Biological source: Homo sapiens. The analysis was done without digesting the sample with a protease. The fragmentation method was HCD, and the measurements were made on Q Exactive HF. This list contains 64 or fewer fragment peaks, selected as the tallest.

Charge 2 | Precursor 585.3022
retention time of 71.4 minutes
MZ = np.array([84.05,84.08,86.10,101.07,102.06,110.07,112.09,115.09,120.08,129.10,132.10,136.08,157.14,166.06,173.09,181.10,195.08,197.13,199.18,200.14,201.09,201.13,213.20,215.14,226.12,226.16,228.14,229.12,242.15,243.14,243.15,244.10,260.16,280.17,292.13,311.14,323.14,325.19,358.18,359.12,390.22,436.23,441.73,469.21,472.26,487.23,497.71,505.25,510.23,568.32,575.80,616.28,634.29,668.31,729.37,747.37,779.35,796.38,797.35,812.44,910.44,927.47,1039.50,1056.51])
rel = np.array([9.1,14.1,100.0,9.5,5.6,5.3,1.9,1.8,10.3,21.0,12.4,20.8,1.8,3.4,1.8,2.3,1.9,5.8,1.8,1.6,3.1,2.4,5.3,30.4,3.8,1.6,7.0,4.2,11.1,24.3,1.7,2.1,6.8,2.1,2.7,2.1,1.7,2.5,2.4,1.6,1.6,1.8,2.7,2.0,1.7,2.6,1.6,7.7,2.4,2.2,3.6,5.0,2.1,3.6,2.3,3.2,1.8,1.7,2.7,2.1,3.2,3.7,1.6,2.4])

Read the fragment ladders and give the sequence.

Precursor m/z 585.3022 at 2+ works out to 1168.590 Da neutral mass.

y ladder (C-terminus first), start = water + proton (19.018):
y1 132.10: +113.08 = L/I
y2 260.16: +128.06 = Q
y(n) 812.44: +552.28 = an open gap
y(n) 927.47: +115.03 = D
y(n) 1056.51: +129.04 = E
Remaining mass between the last y ion and MH+: 113.09 = L/I

b series (read from the N-terminus; start 1.007, a proton):
b2 243.14: +242.13 = a gap that may be E + L/I, or K + N (this step gives no order)
b(n) 747.37: +504.23 = an open gap
b(n) 910.44: +163.07 = Y
From the last b ion to the whole peptide (MH+, less water): 241.15 = a gap that may be L/I + Q (this step gives no order)

Given the precursor mass, the b ion at 747.37 and the y ion at 812.44 break bonds that are 389.21 apart: an open gap

These singly charged ions give only part of the sequence: LED[389.21 Da]YQL. L stands for leucine or isoleucine, which have the same mass.

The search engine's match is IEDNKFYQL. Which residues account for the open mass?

NKF weighs 389.206, for the gap of 389.21.
Total: 1168.576 Da calculated, 1168.590 Da from the precursor.

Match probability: 0.99
Interpreted peaks: L/I immonium at 86.10; a2 at 215.14; b2 at 243.14; Y immonium at 136.08; K-17 immonium at 84.08; y1 at 132.10; y2-18 at 242.15; F immonium at 120.08; Q immonium at 101.07; E-18 immonium at 84.05; internal DNKF at 505.25; y2 at 260.16; E immonium at 102.06; y7 at 927.47; b6 at 747.37; b7 at 910.44; internal YQ at 292.13; internal DNK at 358.18; y8 at 1056.51; b6-18 at 729.37; y6 at 812.44; internal FY at 311.14; internal NK at 243.15; internal EDN at 359.12; internal NKF at 390.22